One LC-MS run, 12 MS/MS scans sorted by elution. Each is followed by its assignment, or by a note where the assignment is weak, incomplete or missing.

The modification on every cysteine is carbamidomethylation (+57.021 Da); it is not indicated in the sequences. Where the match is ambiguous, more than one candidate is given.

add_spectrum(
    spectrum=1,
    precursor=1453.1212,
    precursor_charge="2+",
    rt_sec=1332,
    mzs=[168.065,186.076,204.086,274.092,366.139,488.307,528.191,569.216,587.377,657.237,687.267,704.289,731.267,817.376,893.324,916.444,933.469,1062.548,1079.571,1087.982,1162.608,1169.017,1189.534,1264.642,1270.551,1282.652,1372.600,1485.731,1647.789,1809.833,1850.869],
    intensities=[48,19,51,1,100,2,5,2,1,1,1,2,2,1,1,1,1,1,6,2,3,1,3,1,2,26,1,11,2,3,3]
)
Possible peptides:
  YN[+1825.6610]NTVEIVK (strong, 90%)
Mods: an N-glycan of composition HexNAc5Hex5 on N2; Formula: C118H193N17O66; Error: +0.3 ppm
Matched peaks: 366.14 = HexHexNAc | 204.09 = HexNAc | 168.07 = HexNAc-2H2O | 1282.65 = Y1 | 186.08 = HexNAc-H2O | 1485.73 = Y2 | 1079.57 = Y0 | 528.19 = Hex2HexNAc | 1809.83 = Y4 | 1647.79 = Y3 | 488.31 = y4 | 704.29 = b6-NH3 | 817.38 = b7-NH3 | 933.47 = b8 | 916.44 = b8-NH3 | 587.38 = y5

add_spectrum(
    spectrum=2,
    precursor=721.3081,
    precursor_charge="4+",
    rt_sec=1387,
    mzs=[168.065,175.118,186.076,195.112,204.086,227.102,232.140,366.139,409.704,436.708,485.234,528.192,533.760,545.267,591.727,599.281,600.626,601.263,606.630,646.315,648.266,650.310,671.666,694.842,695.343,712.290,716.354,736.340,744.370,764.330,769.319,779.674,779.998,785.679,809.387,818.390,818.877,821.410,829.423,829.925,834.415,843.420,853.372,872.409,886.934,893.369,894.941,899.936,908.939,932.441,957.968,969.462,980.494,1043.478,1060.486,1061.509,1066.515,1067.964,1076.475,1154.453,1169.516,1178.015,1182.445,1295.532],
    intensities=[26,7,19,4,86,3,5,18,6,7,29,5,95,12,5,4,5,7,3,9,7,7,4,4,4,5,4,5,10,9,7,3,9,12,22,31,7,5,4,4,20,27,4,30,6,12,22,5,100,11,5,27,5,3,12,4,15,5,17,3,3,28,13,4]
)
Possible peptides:
  RNDAGSYECEIQNPASAN[+730.2644]R (strong, 90%)
Mods: an N-glycan of composition HexNAc2Hex2 on N18; Formula: C113H180N32O54S; Error: -0.4 ppm
Matched peaks: 204.09 = HexNAc | 485.23 = int(EIQN) | 1178.02 = Y1++ | 168.07 = HexNAc-2H2O | 186.08 = HexNAc-H2O | 366.14 = HexHexNAc | 1076.48 = Y0++ | 1182.45 = b10 | 893.37 = b8 | 785.68 = Y1+++ | 764.33 = b7 | 601.26 = b6 | 648.27 = b11++ | 175.12 = y1 | 769.32 = b13++ | 712.29 = b12++ | 591.73 = b10++ | 528.19 = Hex2HexNAc | 736.34 = a7 | 853.37 = b15++ | 1295.53 = b11 | 1154.45 = a10

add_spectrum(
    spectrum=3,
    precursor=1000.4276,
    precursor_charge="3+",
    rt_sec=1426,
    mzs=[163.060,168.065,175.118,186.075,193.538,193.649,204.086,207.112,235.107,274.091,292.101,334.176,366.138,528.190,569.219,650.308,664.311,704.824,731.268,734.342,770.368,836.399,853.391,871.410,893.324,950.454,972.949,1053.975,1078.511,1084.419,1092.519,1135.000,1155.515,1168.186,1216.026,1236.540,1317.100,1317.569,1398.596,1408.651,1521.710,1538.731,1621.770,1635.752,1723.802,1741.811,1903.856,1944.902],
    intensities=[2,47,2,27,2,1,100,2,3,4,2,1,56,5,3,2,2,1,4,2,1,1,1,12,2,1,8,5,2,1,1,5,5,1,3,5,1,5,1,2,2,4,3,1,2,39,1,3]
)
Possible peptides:
  AYVCGIQNSVSANR carrying about 1461 Da of N-glycan of unsettled composition (strong, 90%)
Matched peaks: 204.09 = HexNAc | 366.14 = HexHexNAc | 168.07 = HexNAc-2H2O | 1741.81 = Y1 | 186.08 = HexNAc-H2O | 871.41 = Y1++ | 972.95 = Y2++ | 1053.98 = Y3++ | 1135.00 = Y4++ | 528.19 = Hex2HexNAc | 1538.73 = Y0 | 1944.90 = Y2 | 235.11 = b2 | 1216.03 = Y5++ | 207.11 = a2 | 175.12 = y1 | 664.31 = b6 | 1092.52 = b10 | 334.18 = b3

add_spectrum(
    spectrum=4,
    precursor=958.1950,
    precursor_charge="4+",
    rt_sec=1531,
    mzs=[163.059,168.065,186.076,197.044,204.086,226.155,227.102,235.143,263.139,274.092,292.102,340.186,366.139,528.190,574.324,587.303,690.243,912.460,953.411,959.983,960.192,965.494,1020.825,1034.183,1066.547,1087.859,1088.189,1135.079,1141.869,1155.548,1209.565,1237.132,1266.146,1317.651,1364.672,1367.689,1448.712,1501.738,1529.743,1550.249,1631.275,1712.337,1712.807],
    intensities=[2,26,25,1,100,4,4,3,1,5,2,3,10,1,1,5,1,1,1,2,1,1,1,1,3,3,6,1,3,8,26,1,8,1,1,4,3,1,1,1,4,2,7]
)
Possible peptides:
  VYPELPKPSISSNNSKPVEDK plus an N-glycan near 1502 Da; its composition is open (strong, 90%)
Matched peaks: 204.09 = HexNAc | 168.07 = HexNAc-2H2O | 186.08 = HexNAc-H2O | 366.14 = HexHexNAc | 1266.15 = Y1++ | 587.30 = y5 | 226.16 = int(PK) | 1367.69 = Y2++ | 227.10 = int(PE) | 1448.71 = Y3++ | 340.19 = int(PEL) | 235.14 = a2 | 1529.74 = Y4++ | 1501.74 = y14 | 263.14 = b2 | 1317.65 = y12 | 528.19 = Hex2HexNAc

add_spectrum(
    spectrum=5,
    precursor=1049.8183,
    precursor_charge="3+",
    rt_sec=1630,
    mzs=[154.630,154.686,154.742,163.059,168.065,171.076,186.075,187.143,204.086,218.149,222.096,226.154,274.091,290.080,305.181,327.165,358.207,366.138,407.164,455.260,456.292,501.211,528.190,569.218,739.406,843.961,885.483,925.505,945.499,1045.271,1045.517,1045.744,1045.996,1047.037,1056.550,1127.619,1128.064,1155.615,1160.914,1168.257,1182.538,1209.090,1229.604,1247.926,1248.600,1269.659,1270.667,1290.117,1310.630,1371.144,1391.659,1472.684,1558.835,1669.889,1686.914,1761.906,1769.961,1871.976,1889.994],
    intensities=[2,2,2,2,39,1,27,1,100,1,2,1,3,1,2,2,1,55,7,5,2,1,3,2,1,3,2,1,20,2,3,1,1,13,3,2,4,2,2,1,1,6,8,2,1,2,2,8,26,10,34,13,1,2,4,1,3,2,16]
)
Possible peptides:
  VTVRPGESVMVN[+1460.5288]ISAK (strong, 90%)
Mods: an N-glycan of composition HexNAc4Hex4 on N12; Formula: C128H219N25O63S; Error: -2.9 ppm
Matched peaks: 204.09 = HexNAc | 366.14 = HexHexNAc | 168.07 = HexNAc-2H2O | 186.08 = HexNAc-H2O | 945.50 = Y1++ | 1889.99 = Y1 | 1047.04 = Y2++ | 1290.12 = Y5++ | 1209.09 = Y4++ | 1128.06 = Y3++ | 1686.91 = Y0 | 528.19 = Hex2HexNAc | 843.96 = Y0++ | 1056.55 = b10 | 305.18 = y3 | 1155.62 = b11 | 1127.62 = a11 | 1270.67 = b12 isotope | 456.29 = b4 | 1269.66 = b12 | 739.41 = b7 | 925.51 = b9 | 218.15 = y2

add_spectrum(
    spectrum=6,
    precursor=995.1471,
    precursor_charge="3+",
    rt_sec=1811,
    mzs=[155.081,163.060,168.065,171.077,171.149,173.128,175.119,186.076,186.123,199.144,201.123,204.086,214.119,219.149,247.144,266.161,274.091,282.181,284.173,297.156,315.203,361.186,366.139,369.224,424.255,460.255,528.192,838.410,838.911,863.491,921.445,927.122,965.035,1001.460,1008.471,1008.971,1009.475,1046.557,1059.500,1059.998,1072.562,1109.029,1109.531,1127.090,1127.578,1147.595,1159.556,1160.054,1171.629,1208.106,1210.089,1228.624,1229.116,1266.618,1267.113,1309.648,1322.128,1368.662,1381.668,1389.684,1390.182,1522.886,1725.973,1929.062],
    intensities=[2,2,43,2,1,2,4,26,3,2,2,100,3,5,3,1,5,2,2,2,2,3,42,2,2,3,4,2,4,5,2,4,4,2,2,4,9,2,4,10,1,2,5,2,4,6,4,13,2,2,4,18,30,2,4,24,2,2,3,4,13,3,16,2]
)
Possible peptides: no peptide assigned

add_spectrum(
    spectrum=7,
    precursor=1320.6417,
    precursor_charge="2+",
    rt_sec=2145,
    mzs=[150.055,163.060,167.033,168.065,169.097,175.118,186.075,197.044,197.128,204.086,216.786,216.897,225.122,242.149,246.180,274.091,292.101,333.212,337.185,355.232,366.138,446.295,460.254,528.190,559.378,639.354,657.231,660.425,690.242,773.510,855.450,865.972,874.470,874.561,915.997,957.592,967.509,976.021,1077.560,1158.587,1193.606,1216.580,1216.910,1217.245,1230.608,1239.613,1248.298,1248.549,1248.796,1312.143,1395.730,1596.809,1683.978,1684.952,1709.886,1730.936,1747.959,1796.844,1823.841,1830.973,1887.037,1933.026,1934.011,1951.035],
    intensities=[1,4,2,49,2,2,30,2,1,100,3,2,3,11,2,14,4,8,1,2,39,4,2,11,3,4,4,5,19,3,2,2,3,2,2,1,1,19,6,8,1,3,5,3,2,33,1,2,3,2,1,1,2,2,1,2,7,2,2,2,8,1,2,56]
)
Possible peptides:
  LQLSNGNM[+15.9949]TLTLLSVK plus an N-glycan near 892 Da; its composition is open (strong, 90%)
Matched peaks: 204.09 = HexNAc | 1951.04 = Y1 | 168.07 = HexNAc-2H2O | 366.14 = HexHexNAc | 1239.61 = Y4++ | 186.08 = HexNAc-H2O | 976.02 = Y1++ | 528.19 = Hex2HexNAc | 242.15 = b2 | 1158.59 = Y3++ | 333.21 = y3 | 1747.96 = Y0 | 1077.56 = Y2++ | 660.43 = y6 | 446.30 = y4 | 225.12 = b2-NH3 | 773.51 = y7 | 559.38 = y5 | 355.23 = b3 | 246.18 = y2 | 874.56 = y8 | 957.59 = y9-CH4SO

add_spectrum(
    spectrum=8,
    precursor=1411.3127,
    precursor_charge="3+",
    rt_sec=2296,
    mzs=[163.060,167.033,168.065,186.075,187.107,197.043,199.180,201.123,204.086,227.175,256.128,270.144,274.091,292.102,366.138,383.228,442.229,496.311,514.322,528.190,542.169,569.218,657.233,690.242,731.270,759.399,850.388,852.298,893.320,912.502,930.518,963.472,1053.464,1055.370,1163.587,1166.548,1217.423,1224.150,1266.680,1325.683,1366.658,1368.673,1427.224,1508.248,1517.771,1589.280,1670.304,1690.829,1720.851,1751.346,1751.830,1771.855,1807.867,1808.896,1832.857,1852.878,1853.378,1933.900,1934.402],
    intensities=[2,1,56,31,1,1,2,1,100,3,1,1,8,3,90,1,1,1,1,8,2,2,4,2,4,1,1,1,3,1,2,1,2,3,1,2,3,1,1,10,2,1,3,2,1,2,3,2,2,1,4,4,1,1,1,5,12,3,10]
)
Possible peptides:
  LLISSLSESPASVSILSQADNTSK, glycosylated (about 1785 Da of glycan, composition uncertain) (strong, 90%)
Matched peaks: 204.09 = HexNAc | 366.14 = HexHexNAc | 168.07 = HexNAc-2H2O | 186.08 = HexNAc-H2O | 1325.68 = Y1++ | 528.19 = Hex2HexNAc | 1427.22 = Y2++ | 227.18 = b2 | 1670.30 = Y5++ | 930.52 = b9 | 199.18 = a2 | 1589.28 = Y4++ | 1508.25 = Y3++ | 496.31 = b5-H2O | 1517.77 = y15 | 1266.68 = b13-H2O | 963.47 = y9 | 1224.15 = Y0++ | 187.11 = int(SV) | 514.32 = b5 | 912.50 = b9-H2O | 1163.59 = y11 | 850.39 = y8 | 759.40 = y15++ | 201.12 = int(IS) | 442.23 = int(PASVS) | 256.13 = int(SPA)

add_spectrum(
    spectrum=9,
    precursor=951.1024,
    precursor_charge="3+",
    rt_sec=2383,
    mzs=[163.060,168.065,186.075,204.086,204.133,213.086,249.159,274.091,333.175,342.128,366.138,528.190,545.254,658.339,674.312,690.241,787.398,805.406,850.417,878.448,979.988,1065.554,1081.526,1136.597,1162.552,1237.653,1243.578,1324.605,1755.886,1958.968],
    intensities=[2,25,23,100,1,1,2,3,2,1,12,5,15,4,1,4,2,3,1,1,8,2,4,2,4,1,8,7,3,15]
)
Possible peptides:
  YLGN[+1095.3966]ATAIFFLPDEGK (strong, 90%)
Mods: an N-glycan of composition HexNAc3Hex3 on N4; Formula: C125H191N21O54; Error: +0.3 ppm
Matched peaks: 204.09 = HexNAc | 168.07 = HexNAc-2H2O | 186.08 = HexNAc-H2O | 1958.97 = Y1 | 545.25 = y5 | 366.14 = HexHexNAc | 979.99 = Y1++ | 1243.58 = Y4++ | 1324.61 = Y5++ | 528.19 = Hex2HexNAc | 658.34 = y6 | 1081.53 = b10-NH3 | 1162.55 = Y3++ | 1755.89 = Y0 | 805.41 = y7 | 1065.55 = y9 | 249.16 = a2 | 333.18 = y3 | 1136.60 = y10 | 787.40 = b8-NH3 | 1237.65 = y11 | 674.31 = b7-NH3 | 204.13 = y2 | 342.13 = int(PDE) | 213.09 = int(PD) | 878.45 = Y0++

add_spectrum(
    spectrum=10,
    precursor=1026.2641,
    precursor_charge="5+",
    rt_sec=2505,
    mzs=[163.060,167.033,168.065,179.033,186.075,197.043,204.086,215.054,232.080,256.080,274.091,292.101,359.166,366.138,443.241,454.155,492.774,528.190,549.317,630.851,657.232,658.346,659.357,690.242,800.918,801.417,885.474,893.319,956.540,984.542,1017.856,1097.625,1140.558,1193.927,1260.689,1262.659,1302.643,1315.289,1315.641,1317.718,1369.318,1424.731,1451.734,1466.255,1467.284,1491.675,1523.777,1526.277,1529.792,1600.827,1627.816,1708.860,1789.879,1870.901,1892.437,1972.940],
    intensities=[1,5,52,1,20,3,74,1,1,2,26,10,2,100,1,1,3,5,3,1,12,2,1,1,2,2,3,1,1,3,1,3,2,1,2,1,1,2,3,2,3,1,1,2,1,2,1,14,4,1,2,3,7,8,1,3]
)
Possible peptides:
  RSDSVILNVLYGPDAPTISPLN[+2278.8092]TSYR (strong, 90%)
Mods: an N-glycan of composition HexNAc5Hex6NeuAc1 on N22; Formula: C213H344N40O104; Error: -0.3 ppm
Matched peaks: 366.14 = HexHexNAc | 204.09 = HexNAc | 168.07 = HexNAc-2H2O | 274.09 = NeuAc-H2O | 186.08 = HexNAc-H2O | 1526.28 = Y1++ | 657.23 = HexHexNAcNeuAc | 292.10 = NeuAc | 1870.90 = Y5++ | 1789.88 = Y4++ | 528.19 = Hex2HexNAc | 1529.79 = b14 | 492.77 = b9++ | 984.54 = b9 | 885.47 = b8 | 1097.63 = b10 | 549.32 = b10++ | 1260.69 = b11 | 359.17 = b3 | 1627.82 = Y2++ | 658.35 = b6 | 1317.72 = b12 | 801.42 = b15++ isotope | 800.92 = b15++ | 659.36 = b12++ | 1600.83 = b15 | 1424.73 = Y0++ | 1017.86 = Y1+++ | 443.24 = b8++ | 630.85 = b11++

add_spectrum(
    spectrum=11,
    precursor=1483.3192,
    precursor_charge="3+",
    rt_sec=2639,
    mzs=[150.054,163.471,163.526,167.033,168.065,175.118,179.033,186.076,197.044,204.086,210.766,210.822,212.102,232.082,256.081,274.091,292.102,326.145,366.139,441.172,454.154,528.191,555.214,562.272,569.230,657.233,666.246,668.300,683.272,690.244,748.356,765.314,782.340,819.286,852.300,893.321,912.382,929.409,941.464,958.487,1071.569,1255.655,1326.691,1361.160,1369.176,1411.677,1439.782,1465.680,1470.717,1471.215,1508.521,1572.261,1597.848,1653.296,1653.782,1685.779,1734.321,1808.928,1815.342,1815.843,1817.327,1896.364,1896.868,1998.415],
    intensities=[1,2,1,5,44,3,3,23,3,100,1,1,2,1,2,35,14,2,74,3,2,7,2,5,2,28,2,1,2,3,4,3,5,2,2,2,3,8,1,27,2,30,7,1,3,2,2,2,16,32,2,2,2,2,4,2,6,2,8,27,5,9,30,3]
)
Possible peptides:
  NPNNDQVFPN[+1710.5977]GTLAPSIPIWGGSWR (strong, 90%)
Mods: an N-glycan of composition HexNAc3Hex5NeuAc1 on N10; Formula: C189H287N39O84; Error: -0.6 ppm
Matched peaks: 204.09 = HexNAc | 366.14 = HexHexNAc | 168.07 = HexNAc-2H2O | 274.09 = NeuAc-H2O | 1471.22 = Y1++ isotope | 1255.66 = y11 | 657.23 = HexHexNAcNeuAc | 958.49 = y8 | 1815.84 = Y5++ isotope | 186.08 = HexNAc-H2O | 1470.72 = Y1++ | 292.10 = NeuAc | 1815.34 = Y5++ | 929.41 = b8 | 1326.69 = y12 | 528.19 = Hex2HexNAc | 782.34 = b7 | 562.27 = y5 | 748.36 = y6 | 912.38 = b8-NH3 | 175.12 = y1 | 765.31 = b7-NH3 | 441.17 = int(PNND) | 1369.18 = Y0++ | 212.10 = b2 | 1808.93 = y17 | 683.27 = b6 | 555.21 = b5 | 1572.26 = Y2++ | 666.25 = b6-NH3 | 1439.78 = y13 | 1597.85 = y15 | 1465.68 = b14-NH3 | 569.23 = int(PNNDQ) | 326.15 = b3 | 1071.57 = y9 | 668.30 = int(PNNDQV) | 941.46 = y8-NH3

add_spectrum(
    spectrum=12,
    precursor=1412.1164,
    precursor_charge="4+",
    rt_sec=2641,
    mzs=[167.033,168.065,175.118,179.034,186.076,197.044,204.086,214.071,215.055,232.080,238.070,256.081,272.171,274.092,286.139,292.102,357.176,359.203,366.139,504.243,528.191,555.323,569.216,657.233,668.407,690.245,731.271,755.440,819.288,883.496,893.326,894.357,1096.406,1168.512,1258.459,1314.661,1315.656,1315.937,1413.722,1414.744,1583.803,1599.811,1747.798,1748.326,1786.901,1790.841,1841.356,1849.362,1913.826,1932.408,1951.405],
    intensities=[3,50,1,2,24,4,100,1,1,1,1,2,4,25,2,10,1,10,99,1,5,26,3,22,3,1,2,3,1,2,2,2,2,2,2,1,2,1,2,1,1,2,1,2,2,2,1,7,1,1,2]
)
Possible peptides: unknown

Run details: The peptides come from proteins digested with trypsin. Which fragmentation method? HCD.